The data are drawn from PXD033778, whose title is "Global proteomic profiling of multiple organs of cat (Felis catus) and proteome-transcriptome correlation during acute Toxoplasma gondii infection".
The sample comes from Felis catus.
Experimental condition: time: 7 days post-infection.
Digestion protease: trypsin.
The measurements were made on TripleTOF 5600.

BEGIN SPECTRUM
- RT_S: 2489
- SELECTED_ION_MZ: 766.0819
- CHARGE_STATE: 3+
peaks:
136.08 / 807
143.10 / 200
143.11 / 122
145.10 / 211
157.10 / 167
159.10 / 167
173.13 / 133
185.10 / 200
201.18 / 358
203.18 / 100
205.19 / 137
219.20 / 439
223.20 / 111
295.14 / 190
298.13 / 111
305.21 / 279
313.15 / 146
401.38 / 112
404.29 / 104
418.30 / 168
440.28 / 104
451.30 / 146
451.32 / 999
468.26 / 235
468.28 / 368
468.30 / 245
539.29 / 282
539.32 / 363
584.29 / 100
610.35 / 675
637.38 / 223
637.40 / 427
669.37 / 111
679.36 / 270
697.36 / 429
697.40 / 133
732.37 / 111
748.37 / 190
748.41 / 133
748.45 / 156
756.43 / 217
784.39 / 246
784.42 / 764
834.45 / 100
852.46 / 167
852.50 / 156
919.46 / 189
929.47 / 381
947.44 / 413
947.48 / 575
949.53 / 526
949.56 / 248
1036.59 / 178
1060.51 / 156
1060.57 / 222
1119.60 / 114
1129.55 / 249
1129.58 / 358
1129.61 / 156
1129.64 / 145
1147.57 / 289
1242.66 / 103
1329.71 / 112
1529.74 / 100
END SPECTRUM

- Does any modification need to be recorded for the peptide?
  Yes. Reportable: an iTRAQ 8-plex tag on the N-terminus and an iTRAQ 8-plex tag on K15.

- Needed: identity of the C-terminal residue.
  K, that is, lysine.

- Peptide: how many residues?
  The peptide has 15 residues.

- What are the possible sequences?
  [+304.2054]-YAASSYLSLSPSQWK[+304.2054]
Match probability: 99%

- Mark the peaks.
  imm(Y) (136.08), int(PSQ-H2O) (295.14), int(PSQ) (313.15), a1+ (440.28), y1+ (451.32), b1+ (468.28), b2+ (539.32), b3+ (610.35), y2+ (637.40), b4-H2O+ (679.36), b4+ (697.40), y3-NH3+ (748.41), a5+ (756.43), b5+ (784.42), y4+ (852.50), b6-H2O+ (929.47), b6+ (947.48), y5+ (949.53), y6+ (1036.59), b7+ (1060.57), b8-H2O+ (1129.58), b9-H2O+ (1242.66), b10-H2O+ (1329.71)